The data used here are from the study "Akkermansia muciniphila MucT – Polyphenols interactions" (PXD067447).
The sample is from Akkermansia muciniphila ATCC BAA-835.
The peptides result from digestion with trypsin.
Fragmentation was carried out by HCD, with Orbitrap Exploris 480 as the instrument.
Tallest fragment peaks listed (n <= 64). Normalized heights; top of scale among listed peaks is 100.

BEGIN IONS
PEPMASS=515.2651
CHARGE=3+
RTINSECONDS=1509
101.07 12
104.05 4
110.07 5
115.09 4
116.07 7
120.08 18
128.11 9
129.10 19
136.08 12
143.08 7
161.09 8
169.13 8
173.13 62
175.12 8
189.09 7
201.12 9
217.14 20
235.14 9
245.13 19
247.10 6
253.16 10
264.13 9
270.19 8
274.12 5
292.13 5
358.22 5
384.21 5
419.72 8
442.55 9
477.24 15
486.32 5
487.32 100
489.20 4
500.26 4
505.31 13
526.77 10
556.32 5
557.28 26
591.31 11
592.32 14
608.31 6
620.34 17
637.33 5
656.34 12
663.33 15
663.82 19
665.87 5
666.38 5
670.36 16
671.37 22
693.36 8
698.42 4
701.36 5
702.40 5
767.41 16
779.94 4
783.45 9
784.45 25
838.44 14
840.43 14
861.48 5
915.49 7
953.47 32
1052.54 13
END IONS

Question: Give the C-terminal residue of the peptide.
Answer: Arginine [R].

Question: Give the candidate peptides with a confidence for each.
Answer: SIQYVDAFDTKTR, probability 99%

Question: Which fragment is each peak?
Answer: imm Q at 101.07 | imm F at 120.08 | imm Y at 136.08 | a2+ at 173.13 | y1+ at 175.12 | b2+ at 201.12 | y6++ at 384.21 | y7++ at 419.72 | y8++ at 477.24 | y4+ at 505.31 | y9++ at 526.77 | b5+ at 591.31 | y10++ at 608.31 | y5+ at 620.34 | y11-H2O++ at 663.33 | y11-NH3++ at 663.82 | y6+ at 767.41 | y7+ at 838.44 | y8+ at 953.47 | y9+ at 1052.54
Looks chimeric with: IMILGGGPNR, charge 2, m/z 514.29; its peaks: b2+ at 245.13 | b3+ at 358.22 | y5+ at 500.26 | y6+ at 557.28 | y7+ at 670.36 | y8+ at 783.45